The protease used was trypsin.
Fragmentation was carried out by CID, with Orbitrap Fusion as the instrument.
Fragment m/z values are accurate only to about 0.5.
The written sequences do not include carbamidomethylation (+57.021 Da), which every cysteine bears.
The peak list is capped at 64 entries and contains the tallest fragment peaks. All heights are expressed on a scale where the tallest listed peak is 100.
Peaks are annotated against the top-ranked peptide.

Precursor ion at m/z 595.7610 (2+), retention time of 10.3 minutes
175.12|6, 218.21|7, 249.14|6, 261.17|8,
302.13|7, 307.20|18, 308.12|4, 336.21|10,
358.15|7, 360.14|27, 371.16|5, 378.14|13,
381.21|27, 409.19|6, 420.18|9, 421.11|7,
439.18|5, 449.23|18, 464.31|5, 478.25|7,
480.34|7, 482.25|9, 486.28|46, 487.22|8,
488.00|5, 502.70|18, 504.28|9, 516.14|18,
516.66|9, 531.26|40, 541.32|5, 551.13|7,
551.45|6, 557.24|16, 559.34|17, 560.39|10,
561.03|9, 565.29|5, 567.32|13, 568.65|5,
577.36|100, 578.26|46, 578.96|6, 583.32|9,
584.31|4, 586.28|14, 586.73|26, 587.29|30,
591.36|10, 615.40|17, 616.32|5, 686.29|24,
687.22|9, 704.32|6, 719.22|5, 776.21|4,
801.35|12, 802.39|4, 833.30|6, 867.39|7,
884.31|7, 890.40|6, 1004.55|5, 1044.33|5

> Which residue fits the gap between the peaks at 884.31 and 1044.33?
A gap of 160.02 fits cysteine (C) with carbamidomethylation, residue mass 160.03.

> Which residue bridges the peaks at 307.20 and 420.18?
gap=112.98; residue=leucine or isoleucine (L/I); residue mass=113.08

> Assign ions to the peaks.
- y2, 307.20
- y3, 420.18
- y5, 591.36
- y6, 719.22
- y6(2+), 360.14
- y8, 833.30
- y9, 890.40
- y10, 1004.55
- y10(2+), 502.70
- y11(2+), 567.32
- b4, 358.15
- b10, 884.31
- b11, 1044.33
- y4-18, 516.14
- b7-17, 583.32
- b10-17, 867.39
- parent-18(2+), 586.73
- b7-17 M+1, 584.31

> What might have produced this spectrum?
GENGGGQGNLCK (confidence 0.99)

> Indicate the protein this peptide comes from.
SSD domain-containing protein (AB1Y20_002357, A0AB34J942), residues 109 to 120.